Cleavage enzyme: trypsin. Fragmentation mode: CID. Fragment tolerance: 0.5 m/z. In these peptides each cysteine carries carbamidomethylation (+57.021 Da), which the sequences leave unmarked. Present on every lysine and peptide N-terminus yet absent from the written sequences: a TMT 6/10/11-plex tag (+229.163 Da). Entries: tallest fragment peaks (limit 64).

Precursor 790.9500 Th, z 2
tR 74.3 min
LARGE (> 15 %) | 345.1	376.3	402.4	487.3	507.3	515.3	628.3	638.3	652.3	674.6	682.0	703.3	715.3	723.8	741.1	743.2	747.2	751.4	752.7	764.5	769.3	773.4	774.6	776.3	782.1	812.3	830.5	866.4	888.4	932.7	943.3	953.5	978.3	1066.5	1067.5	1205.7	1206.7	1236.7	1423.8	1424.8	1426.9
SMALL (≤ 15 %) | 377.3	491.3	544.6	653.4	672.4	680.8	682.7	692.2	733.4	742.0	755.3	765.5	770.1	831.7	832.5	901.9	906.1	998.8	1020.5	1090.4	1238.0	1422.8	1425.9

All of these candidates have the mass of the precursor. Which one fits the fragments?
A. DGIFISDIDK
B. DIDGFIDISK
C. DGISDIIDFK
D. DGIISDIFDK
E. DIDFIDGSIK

DGIISDIFDK, choice D.

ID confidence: 0.99
Matched peaks:
376.3 → y1
491.3 → y2
638.3 → y3
751.4 → y4
866.4 → y5
953.5 → y6
1066.5 → y7
1236.7 → y9
345.1 → b1
402.4 → b2
515.3 → b3
628.3 → b4
715.3 → b5
830.5 → b6
943.3 → b7
1090.4 → b8
1205.7 → b9
733.4 → y4-H2O
812.3 → b6-H2O
487.3 → a3
782.1 → precursor-H2O++
377.3 → y1 iso1
831.7 → b6 iso1
1067.5 → y7 iso1
1206.7 → b9 iso1